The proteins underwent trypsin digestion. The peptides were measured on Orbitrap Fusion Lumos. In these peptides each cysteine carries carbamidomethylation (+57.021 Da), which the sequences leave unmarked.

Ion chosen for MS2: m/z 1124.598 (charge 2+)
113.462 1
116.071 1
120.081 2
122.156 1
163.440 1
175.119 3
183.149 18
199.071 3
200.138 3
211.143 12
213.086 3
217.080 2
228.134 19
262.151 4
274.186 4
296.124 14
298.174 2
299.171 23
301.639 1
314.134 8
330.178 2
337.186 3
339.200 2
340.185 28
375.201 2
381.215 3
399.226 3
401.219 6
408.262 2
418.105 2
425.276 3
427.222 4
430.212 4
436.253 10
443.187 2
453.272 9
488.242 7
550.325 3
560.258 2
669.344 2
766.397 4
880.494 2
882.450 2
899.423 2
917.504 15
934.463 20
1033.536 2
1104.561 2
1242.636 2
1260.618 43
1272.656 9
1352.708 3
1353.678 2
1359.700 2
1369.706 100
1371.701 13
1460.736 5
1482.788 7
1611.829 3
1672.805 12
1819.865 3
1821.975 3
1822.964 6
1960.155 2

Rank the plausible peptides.
ESPIPIEIPPAAVPSYVPESR, 0.99

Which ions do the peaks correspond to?
1369.71 = y13 | 340.19 = int PIE | 934.46 = y8 | 183.15 = int PI-CO | 296.12 = b3-H2O | 211.14 = int PI | 436.25 = int PPAAV | 1272.66 = y12 | 453.27 = int IPIE | 314.13 = b3 | 1482.79 = y14 | 488.24 = y4 | 1822.96 = y17 13C | 262.15 = y2 | 766.40 = b7 | 427.22 = b4 | 1821.98 = y17 | 175.12 = y1 | 337.19 = int PPAA | 399.23 = a4 | 550.33 = int PIPIE | 1611.83 = y15 | 199.07 = b2-H2O | 1104.56 = y10 | 1033.54 = y9 | 298.17 = int SPI | 339.20 = int PAAV | 217.08 = b2

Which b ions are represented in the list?
b2, b3, b4 and b7.

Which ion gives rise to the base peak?
The ion at m/z 1369.706 is y13, corresponding to the last 13 residues (PPAAVPSYVPESR), charge 1+.

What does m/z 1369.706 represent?
The peak at m/z 1369.706 is y13: the last 13 residues (PPAAVPSYVPESR), charge 1+.

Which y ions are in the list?
y1, y2, y4, y8, y9, y10, y12, y13, y14, y15 and y17.